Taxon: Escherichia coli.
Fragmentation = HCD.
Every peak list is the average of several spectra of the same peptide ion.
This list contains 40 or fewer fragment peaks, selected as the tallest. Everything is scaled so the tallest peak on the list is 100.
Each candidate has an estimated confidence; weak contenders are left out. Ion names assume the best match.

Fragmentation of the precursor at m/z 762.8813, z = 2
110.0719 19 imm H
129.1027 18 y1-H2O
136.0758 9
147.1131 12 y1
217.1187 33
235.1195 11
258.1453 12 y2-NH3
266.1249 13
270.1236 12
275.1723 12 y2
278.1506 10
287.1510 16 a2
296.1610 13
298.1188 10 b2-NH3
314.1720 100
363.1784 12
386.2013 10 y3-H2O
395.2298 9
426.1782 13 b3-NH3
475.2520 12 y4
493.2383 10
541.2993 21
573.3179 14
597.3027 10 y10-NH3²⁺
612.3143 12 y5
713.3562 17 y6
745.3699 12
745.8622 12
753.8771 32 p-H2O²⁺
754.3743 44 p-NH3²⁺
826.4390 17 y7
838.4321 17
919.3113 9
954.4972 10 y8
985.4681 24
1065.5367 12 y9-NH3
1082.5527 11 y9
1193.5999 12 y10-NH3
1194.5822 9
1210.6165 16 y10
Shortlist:
  QWQQQLTHAEQK 99%
Modified residues: none
Chemical formula: C66H101N21O21
Monoisotopic mass: 1523.7481 Da
Protein: Nuclease SbcCD subunit C (sbcC, P13458)
Order taken from the database: Q1-W2, A9-E10